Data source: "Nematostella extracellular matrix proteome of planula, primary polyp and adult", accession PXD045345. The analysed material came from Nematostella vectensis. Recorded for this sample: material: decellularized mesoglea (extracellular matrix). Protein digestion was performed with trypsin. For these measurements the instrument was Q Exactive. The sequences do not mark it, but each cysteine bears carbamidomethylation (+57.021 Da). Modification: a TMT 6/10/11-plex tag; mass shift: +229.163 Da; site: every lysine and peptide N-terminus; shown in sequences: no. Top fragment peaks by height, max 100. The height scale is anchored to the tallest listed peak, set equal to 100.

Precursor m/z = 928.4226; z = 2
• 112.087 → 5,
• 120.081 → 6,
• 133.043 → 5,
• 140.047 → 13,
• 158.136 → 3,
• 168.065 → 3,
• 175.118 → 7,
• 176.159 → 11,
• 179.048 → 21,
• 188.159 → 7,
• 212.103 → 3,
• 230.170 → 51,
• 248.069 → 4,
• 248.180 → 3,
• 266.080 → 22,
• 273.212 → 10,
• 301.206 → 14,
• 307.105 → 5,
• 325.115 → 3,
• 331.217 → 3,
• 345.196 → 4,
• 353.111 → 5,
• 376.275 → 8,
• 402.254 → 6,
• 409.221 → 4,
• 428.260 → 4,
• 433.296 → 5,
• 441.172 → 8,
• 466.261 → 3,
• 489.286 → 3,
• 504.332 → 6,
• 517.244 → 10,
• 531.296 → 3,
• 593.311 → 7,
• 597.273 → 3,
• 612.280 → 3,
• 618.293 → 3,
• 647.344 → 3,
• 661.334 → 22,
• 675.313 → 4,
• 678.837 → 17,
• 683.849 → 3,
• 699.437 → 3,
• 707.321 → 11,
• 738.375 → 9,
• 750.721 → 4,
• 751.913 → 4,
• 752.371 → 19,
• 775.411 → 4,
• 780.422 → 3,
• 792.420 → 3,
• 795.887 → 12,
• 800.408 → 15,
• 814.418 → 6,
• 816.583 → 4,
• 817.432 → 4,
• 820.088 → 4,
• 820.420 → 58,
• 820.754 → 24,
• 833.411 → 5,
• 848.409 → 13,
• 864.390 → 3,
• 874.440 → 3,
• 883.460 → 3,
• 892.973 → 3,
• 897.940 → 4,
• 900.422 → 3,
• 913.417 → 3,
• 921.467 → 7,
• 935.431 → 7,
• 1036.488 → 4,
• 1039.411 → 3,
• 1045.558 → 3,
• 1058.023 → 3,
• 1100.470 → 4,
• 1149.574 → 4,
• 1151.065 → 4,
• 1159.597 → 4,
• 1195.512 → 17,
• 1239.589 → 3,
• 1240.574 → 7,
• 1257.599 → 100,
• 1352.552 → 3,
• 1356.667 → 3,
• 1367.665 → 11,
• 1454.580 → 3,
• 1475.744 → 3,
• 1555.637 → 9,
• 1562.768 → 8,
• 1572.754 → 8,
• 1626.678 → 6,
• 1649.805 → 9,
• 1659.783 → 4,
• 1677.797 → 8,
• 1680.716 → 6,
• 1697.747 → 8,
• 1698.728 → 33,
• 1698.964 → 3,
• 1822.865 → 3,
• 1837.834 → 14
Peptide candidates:
- ATSGDRPNNDVFSSC	very strong
Modifications: only the fixed ones | Molecular formula: C72[13C]4H119N22[15N]O29S | Monoisotopic mass: 1854.8369 Da | Precursor error: -3.4 ppm | Bond coverage: 10 of 14 | Residues whose order the peaks leave open: G4-D5, P7-D10
Fragment assignments:
112.087 Imm-R-NH3
120.081 Imm-F
133.043 Imm-C(cam)
179.048 y1
230.170 cleaved tag
248.069 y2-H2O
266.080 y2
273.212 a1
301.206 b1
353.111 y3
402.254 b2
441.172 int PNND
489.286 b3
661.334 b5
678.837 b11^2
752.371 b12^2
795.887 b13^2
800.408 b6-NH3
817.432 b6
1039.411 y9
1195.512 y10
1239.589 b10-H2O
1240.574 b10-NH3
1257.599 b10
1356.667 b11
1454.580 y13
1555.637 y14
1572.754 b13-H2O
1649.805 a14
1659.783 b14-H2O
1677.797 b14